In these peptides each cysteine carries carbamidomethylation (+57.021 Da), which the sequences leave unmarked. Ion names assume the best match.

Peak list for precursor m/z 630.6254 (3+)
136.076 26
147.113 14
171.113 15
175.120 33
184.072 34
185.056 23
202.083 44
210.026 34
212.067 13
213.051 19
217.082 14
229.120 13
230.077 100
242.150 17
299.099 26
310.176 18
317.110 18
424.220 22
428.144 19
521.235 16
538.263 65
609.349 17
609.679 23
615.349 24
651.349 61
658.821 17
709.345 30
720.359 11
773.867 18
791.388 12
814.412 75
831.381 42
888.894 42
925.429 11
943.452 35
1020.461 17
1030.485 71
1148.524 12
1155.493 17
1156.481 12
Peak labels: 175.120 y1, 229.120 b2, 658.821 y10²⁺, 709.345 y11²⁺, 773.867 y12²⁺, 831.381 y13²⁺, 888.894 y14²⁺
Putative IDs:
1) LDDETEEFQHTRVDR | good
Chemical formula: C78H120N24O31
Theoretical neutral mass: 1888.8551 Da
Bonds covered: 6 of 14
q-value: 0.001
Protein: Flagellar associated protein, transcriptional coactivator-like protein (Esi_0061_0121, D8LR14)
Organism: Ectocarpus siliculosus
Measured neutral mass: 1888.854 Da
Order taken from the database: E6-D14
Apparently also in the isolation window: NDSEYINNYK (2+, m/z 630.28): 147.113 y1, 230.077 b2, 310.176 y2, 317.110 b3, 424.220 y3, 538.263 y4, 651.349 y5, 814.412 y6, 943.452 y7, 1030.485 y8

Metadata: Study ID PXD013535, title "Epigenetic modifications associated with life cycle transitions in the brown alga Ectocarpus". Source organism: Ectocarpus siliculosus. The proteins underwent trypsin digestion. The mass spectrometer used was Q Exactive HF-X, with HCD as the fragmentation method.